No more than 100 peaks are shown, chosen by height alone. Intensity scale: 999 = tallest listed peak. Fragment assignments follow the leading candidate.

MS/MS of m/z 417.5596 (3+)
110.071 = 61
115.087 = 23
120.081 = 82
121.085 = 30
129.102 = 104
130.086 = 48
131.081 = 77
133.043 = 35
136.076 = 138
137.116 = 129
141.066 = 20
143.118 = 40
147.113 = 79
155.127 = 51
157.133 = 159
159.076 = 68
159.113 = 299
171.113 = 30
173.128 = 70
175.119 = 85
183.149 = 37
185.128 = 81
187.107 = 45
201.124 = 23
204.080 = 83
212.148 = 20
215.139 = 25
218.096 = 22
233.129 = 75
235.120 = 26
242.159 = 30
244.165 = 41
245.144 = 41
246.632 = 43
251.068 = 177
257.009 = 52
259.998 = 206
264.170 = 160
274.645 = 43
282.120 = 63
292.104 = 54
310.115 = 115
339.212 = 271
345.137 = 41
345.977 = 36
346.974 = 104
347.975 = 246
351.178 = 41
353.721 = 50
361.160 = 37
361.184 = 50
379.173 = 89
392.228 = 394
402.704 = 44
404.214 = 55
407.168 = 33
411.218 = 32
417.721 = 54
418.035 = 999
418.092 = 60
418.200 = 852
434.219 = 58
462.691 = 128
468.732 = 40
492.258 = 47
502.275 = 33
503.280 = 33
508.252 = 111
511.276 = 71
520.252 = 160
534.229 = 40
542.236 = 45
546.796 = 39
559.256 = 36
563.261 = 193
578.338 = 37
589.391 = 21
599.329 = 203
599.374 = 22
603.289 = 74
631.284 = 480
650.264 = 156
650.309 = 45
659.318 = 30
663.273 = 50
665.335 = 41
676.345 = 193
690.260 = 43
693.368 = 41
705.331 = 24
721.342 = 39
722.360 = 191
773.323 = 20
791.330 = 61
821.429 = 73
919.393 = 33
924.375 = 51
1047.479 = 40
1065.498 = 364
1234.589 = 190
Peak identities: y1 +K(+8) (155.13), y2 +S (242.16), y3 +P (339.21), y4 +Y (502.28), y5 +P (599.33), b2 +R(+10)P (264.17), b3 +Q (392.23), b4 2+ +P (245.14), y1-H2O (137.12), imm(Y) (136.08)
Candidate: R(+10)PQPYPYPSK(+8) [99%]
Calculated monoisotopic mass: 1249.6574 Da
Error: -0.4 ppm
Intensity explained: 14%
Cleavages seen: 8 of 9
Protein match: Thioredoxin-related transmembrane protein 1 (TMX1, Q9H3N1)
Residues: 213-222
Precursor neutral mass: 1249.657 Da
Residues whose order the peaks leave open: R1-P2

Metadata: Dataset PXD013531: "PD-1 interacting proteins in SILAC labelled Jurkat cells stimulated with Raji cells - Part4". The sample analysed here came from Homo sapiens. Sample details: strain: Jurkat T cells with heavy-labelled Raji B cells; material: PD-1-OST affinity-purified complexes from cell lysate; extract: Strep-Tactin affinity purification. Digest: trypsin. The experiment used Orbitrap Fusion Lumos as its mass spectrometer. Fragment peaks have been charge-reduced to 1+ wherever their charge could be determined.